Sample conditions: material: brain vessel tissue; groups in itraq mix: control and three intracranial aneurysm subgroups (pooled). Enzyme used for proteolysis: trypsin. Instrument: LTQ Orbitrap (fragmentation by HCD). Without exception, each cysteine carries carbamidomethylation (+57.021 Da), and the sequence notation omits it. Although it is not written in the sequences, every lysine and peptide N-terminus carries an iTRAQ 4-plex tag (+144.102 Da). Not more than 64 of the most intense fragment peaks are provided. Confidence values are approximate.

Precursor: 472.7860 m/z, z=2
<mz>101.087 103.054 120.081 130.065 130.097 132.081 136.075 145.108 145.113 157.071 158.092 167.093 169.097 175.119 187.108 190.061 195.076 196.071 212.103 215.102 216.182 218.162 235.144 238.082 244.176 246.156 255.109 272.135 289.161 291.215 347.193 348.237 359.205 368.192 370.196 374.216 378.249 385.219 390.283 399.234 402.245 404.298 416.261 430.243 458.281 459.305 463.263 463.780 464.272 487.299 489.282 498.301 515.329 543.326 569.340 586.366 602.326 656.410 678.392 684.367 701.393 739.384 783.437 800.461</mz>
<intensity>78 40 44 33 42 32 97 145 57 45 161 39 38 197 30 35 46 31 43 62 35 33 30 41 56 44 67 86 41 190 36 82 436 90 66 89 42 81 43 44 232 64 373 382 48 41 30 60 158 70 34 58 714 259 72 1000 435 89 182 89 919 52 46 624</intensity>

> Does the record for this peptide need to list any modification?
None.

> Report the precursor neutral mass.
It is 943.557 Da, since (m/z − 1.00728) × 2 gives that value.

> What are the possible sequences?
VDAILNR (confidence 0.99)

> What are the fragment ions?
mz,ion
175.12,y1
289.16,y2
402.25,y3
515.33,y4
586.37,y5
701.39,y6
244.18,b1
359.21,b2
430.24,b3
543.33,b4
656.41,b5
158.09,y1-NH3
272.14,y2-NH3
385.22,y3-NH3
498.30,y4-NH3
569.34,y5-NH3
684.37,y6-NH3
216.18,a1
463.78,precursor-H2O++
464.27,precursor-NH3++
145.11,whole tag

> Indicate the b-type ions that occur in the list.
b1, b2, b3, b4 and b5.